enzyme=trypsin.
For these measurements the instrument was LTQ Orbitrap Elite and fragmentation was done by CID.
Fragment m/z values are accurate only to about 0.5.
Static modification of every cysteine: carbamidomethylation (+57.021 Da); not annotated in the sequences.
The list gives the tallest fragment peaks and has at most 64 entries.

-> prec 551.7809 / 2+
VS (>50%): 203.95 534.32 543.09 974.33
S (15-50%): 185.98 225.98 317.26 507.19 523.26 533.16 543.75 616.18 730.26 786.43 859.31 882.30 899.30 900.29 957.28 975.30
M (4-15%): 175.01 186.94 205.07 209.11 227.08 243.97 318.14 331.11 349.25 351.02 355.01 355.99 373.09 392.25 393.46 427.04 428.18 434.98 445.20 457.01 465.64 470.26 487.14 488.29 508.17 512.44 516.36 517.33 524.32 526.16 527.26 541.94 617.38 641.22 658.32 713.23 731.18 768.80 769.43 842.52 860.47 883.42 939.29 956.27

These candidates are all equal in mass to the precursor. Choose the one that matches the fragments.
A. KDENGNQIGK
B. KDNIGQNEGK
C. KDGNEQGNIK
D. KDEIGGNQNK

A, i.e. KDENGNQIGK. Tally of matched b and y ions: 16 for A, 7 for B, 5 for C and 9 for D.

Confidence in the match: high
Fragment assignments:
m/z 543.09: p-H2O++
m/z 974.33: y9
m/z 203.95: y2
m/z 899.30: b8
m/z 859.31: y8
m/z 730.26: y7
m/z 975.30: y9 M+1
m/z 616.18: y6
m/z 882.30: b8-NH3
m/z 225.98: b2-H2O
m/z 900.29: b8 M+1
m/z 957.28: y9-NH3
m/z 185.98: y2-H2O
m/z 860.47: y8 M+1
m/z 956.27: b9
m/z 373.09: b3
m/z 243.97: b2
m/z 355.01: b3-H2O
m/z 487.14: b4
m/z 731.18: y7 M+1
m/z 883.42: b8-NH3 M+1
m/z 617.38: y6 M+1
m/z 445.20: y4
m/z 526.16: b5-H2O
m/z 428.18: y4-NH3
m/z 641.22: b6-NH3
m/z 939.29: b9-NH3
m/z 713.23: y7-NH3